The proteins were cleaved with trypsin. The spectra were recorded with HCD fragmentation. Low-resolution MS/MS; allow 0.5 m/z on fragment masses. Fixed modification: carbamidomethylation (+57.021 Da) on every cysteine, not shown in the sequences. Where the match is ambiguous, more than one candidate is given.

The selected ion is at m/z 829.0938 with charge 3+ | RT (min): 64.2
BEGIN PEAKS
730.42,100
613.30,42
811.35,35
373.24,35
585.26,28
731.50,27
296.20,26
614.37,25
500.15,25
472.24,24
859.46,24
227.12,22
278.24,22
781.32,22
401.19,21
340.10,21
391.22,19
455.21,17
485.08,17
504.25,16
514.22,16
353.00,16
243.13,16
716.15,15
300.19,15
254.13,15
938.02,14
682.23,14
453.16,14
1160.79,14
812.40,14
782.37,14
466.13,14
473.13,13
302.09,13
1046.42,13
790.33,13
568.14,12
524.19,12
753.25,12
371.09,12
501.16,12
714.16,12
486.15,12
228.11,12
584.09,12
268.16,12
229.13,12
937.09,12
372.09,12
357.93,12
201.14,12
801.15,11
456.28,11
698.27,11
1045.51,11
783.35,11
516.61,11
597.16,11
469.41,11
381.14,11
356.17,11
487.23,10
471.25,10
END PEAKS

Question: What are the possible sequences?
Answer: FGPVVLPAMANQTNWEPELLMK
Est. probability: 99%

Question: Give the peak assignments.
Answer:
278.24	y2
391.22	y3
504.25	y4
730.42	y6
859.46	y7
1045.51	y8
937.09	y16²⁺
302.09	b3
401.19	b4
373.24	y3-H2O
472.24	a5
613.30	b6 or b12²⁺
731.50	y6+i

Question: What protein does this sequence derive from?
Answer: Polyketide synthase PksJ (pksJ, P40806), residues 4405 to 4426.